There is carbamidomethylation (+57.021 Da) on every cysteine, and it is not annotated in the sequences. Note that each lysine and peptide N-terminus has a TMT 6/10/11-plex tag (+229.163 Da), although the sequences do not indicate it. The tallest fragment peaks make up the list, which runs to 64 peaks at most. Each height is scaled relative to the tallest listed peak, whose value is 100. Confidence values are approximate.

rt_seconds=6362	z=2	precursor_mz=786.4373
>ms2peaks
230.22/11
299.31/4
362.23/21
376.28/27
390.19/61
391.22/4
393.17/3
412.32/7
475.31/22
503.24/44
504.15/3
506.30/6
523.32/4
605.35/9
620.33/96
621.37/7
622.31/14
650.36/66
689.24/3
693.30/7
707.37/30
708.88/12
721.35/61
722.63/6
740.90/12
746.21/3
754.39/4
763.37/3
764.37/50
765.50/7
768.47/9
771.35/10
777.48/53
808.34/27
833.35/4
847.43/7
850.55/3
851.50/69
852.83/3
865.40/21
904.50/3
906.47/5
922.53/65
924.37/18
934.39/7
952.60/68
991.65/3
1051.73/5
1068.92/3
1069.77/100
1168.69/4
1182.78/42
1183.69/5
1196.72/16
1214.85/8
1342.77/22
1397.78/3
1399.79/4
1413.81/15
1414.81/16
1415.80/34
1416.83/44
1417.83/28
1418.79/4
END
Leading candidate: CIFASGSPFK
Confidence: very high, 99%
Calculated mass: 1570.8583 Da
Matched intensity: 77%
Cleavages seen: 9 of 9
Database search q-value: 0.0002
Source protein: Malic enzyme (PAPYR_8487, A0ABQ8UD51)
Stretches of unproven order: none
Peak assignments: 376.28 [y1+] | 523.32 [y2+] | 620.33 [y3+] | 707.37 [y4+] | 764.37 [y5+] | 851.50 [y6+] | 922.53 [y7+] | 1069.77 [y8+] | 1182.78 [y9+] | 390.19 [b1+] | 503.24 [b2+] | 650.36 [b3+] | 721.35 [b4+] | 808.34 [b5+] | 865.40 [b6+] | 952.60 [b7+] | 1196.72 [b9+] | 506.30 [y2-NH3+] | 833.35 [y6-H2O+] | 904.50 [y7-H2O+] | 1051.73 [y8-H2O+] | 847.43 [b6-H2O+] | 934.39 [b7-H2O+] | 362.23 [a1+] | 475.31 [a2+] | 622.31 [a3+] | 693.30 [a4+] | 1168.69 [a9+] | 777.48 [parent-H2O++] | 391.22 [b1+ iso1] | 504.15 [b2+ iso1] | 621.37 [y3+ iso1] | 765.50 [y5+ iso1] | 1183.69 [y9+ iso1]

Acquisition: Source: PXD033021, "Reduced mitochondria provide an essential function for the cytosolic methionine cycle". Organism: Paratrimastix pyriformis. Sample details: material: cells; tmt channels: differential centrifugation subcellular fractions (LOPIT). Protein digestion was performed with trypsin. Mass spectrometer Orbitrap Fusion, fragmentation CID. Fragment tolerance: 0.5 m/z.